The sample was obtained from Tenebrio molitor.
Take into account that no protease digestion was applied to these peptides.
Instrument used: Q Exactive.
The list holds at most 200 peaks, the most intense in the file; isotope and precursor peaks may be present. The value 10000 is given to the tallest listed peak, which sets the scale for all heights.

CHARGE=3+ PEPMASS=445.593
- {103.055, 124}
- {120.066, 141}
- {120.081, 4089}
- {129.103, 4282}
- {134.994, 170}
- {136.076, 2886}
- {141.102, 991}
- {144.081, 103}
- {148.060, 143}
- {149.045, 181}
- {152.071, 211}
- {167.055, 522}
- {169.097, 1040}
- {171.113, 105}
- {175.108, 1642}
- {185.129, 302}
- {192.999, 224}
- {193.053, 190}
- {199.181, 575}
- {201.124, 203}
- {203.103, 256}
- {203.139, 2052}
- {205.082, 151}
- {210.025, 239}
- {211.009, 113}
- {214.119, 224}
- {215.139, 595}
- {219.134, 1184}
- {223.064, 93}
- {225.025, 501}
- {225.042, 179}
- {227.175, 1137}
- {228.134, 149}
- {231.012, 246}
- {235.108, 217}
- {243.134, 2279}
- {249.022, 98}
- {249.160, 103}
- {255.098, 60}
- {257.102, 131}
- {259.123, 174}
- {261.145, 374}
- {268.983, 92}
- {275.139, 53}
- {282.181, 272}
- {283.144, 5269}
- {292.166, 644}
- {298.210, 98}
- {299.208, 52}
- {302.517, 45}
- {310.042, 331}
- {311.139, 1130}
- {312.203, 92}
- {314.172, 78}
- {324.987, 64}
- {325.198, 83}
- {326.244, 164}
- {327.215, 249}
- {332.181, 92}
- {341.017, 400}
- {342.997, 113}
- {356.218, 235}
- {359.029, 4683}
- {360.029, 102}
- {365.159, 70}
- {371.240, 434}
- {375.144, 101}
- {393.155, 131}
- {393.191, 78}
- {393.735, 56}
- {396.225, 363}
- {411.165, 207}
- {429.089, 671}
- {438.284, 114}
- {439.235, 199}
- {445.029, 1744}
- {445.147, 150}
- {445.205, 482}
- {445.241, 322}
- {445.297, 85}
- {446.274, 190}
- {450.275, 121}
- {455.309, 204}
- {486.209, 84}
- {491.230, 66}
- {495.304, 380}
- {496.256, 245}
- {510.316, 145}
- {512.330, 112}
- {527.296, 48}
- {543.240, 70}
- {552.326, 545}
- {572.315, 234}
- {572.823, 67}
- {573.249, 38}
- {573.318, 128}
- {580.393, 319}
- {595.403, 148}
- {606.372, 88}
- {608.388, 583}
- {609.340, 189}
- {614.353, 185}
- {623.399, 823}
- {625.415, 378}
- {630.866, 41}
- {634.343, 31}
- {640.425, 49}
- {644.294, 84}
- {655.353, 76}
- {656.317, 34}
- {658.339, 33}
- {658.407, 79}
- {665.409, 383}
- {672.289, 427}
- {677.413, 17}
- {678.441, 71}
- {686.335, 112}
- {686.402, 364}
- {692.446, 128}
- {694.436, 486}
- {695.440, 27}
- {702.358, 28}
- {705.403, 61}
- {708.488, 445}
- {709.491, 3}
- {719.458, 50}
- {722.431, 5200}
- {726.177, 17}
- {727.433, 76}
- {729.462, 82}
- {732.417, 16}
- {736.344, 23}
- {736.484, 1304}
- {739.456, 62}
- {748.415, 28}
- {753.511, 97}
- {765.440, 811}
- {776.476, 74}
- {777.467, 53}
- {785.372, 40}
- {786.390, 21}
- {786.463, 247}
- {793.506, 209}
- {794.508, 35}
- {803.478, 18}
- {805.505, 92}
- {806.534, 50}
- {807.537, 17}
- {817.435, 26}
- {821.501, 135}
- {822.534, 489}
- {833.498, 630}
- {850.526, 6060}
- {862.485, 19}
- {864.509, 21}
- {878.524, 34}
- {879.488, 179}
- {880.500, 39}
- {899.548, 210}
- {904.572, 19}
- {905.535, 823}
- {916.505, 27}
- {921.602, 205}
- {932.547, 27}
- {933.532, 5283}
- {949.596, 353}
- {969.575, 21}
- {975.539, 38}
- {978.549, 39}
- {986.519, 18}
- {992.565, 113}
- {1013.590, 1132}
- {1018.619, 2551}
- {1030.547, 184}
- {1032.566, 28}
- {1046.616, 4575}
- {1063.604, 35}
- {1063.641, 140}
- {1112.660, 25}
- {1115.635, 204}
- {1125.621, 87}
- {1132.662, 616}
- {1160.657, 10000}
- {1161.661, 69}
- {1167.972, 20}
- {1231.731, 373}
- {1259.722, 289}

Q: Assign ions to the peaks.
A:
175.108	y2 +VG
311.139	b2 +FY
439.235	b3 +K
496.256	b4 +G
609.340	b5 +I
765.440	b6 +R
933.532	b8 +PA
1046.616	b9 +I
1160.657	b10 +N
1259.722	b11 +V
748.415	b6-17
916.505	b8-17
572.315	b10-17(2+)
283.144	a2
905.535	a8
1018.619	a9
1132.662	a10
1231.731	a11
282.181	int PAI
299.208	int KGI
325.198	int RPA
327.215	int GIR
396.225	int PAIN
438.284	int IRPA
455.309	int KGIR
120.081	imm F
136.076	imm Y
1161.661	b10 13C

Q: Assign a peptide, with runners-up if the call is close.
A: FYKGIRPAINVG [0.99]

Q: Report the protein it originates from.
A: ATP synthase subunit alpha (GEV33_002943, A0A8J6LEG5), residues 232 to 243.